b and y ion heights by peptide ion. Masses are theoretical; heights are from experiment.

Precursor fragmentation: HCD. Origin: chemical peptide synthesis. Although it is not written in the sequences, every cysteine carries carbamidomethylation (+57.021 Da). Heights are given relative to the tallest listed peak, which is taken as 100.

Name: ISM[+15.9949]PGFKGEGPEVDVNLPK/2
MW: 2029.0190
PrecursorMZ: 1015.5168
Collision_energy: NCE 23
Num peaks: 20
244.166 63 y2
348.159 4 b3
357.250 8 y3
471.293 5 y4
570.361 32 y5
649.301 16 b6
685.388 6 y6
777.396 11 b7
780.374 4 b15++
837.396 18 b16++
841.941 100 y16++
893.938 37 b17++
915.459 30 y17++
963.460 18 b9
1010.552 7 y9
1067.573 16 y10
1253.637 26 y12
1381.732 7 y13
1460.673 13 b14
1786.868 7 b17

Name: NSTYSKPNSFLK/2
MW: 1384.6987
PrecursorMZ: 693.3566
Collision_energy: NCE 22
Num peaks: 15
147.113 37 y1
202.082 24 b2
260.197 22 y2
303.130 25 b3
490.228 12 b9++
542.295 31 y9++
592.819 36 y10++
636.335 48 y11++
705.393 80 y6
833.488 28 y7
920.520 69 y8
1083.583 100 y9
1126.516 29 b10
1184.631 7 y10
1239.600 13 b11

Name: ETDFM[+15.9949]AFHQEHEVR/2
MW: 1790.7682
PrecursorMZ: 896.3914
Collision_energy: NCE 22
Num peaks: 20
175.119 26 y1
274.187 48 y2
403.230 16 y3
493.193 10 b4
540.289 31 y4
650.299 10 y10++
669.331 23 y5
723.833 100 y11++
781.346 27 y12++
797.390 37 y6
831.870 31 y13++
858.334 14 b7
934.449 43 y7
995.393 26 b8
1081.517 25 y8
1123.451 14 b9
1152.554 28 y9
1252.494 14 b10
1518.595 31 b12
1617.664 15 b13

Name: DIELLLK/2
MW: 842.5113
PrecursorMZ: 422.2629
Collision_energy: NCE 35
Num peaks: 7
147.113 50 y1
229.118 29 b2
260.197 83 y2
358.161 12 b3
373.281 38 y3
486.365 33 y4
615.408 100 y5

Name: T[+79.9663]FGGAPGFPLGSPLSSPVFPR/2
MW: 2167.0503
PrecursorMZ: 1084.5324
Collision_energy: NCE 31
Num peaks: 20
175.119 2 y1
272.172 15 y2
419.240 7 y3
615.361 14 y5
677.380 32 y13++
702.393 7 y6
750.914 10 y14++
789.425 7 y7
827.951 70 y16++
863.470 6 y17++
891.981 3 y18++
999.562 54 y9
1086.594 15 y10
1143.616 37 y11
1256.700 7 y12
1353.753 100 y13
1500.821 7 y14
1557.842 3 y15
1654.895 19 y16
1782.954 3 y18

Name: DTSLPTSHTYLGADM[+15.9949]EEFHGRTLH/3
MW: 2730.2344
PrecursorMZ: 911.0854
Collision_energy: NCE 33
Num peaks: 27
156.077 100 y1
217.082 22 b2
269.161 7 y2
304.114 32 b3
360.699 16 y6++
370.208 4 y3
417.198 6 b4
434.233 4 y7++
526.310 4 y4
583.331 51 y5
636.793 7 y10++
637.307 7 b12++
694.307 6 y11++
720.390 32 y6
758.336 14 y13++
814.878 7 y14++
839.389 6 b8
867.458 25 y7
896.410 12 y15++
940.437 6 b9
946.933 10 y16++
996.501 13 y8
1015.463 13 y17++
1058.979 7 y18++
1109.503 4 y19++
1125.544 9 y9
1158.029 23 y20++

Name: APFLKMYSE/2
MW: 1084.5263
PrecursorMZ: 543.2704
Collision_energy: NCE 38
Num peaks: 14
148.060 96 y1
169.097 81 b2
235.092 100 y2
316.166 25 b3
398.156 16 y3
429.250 17 b4
507.752 30 y8++
529.196 11 y4
557.345 10 b5
657.291 72 y5
688.385 14 b6
770.375 84 y6
917.444 66 y7
1014.496 8 y8

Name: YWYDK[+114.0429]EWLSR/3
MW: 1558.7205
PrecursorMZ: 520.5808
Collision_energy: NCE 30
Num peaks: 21
175.119 15 y1
188.121 2 y3++
262.151 58 y2
281.161 5 y4++
350.150 63 b2
375.235 84 y3
466.751 22 y6++
500.214 1 b6++
513.213 4 b3
524.265 13 y7++
561.314 100 y4
593.254 4 b7++
605.796 50 y8++
628.240 7 b4
690.357 58 y5
698.836 17 y9++
870.378 1 b5
932.495 11 y6
999.421 4 b6
1047.522 19 y7
1210.585 4 y8

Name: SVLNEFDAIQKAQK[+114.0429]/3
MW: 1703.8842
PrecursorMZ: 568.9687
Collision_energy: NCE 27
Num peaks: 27
187.108 91 b2
261.156 56 y1
300.192 14 b3
358.706 2 y5++
389.214 15 y2
414.235 3 b4
415.248 5 y6++
450.767 4 y7++
460.251 15 y3
508.280 6 y8++
543.277 6 b5
581.814 21 y9++
588.346 33 y4
646.336 28 y10++
703.357 59 y11++
716.405 58 y5
722.875 4 b13++
759.899 100 y12++
805.373 4 b7
809.433 1 y13++
829.489 24 y6
876.410 5 b8
900.526 18 y7
1015.553 23 y8
1117.552 1 b10
1162.621 14 y9
1291.664 4 y10

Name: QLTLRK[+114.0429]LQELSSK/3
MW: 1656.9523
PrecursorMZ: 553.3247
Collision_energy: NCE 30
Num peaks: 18
147.113 12 y1
234.145 10 y2
242.150 24 b2
321.177 17 y3
343.198 1 b3
346.185 1 y6++
434.261 14 y4
484.306 3 b7++
523.796 1 y8++
563.304 20 y5
601.846 21 y9++
612.383 6 b5
658.388 23 y10++
691.362 27 y6
708.912 100 y11++
756.431 6 b12++
765.454 17 y12++
804.446 6 y7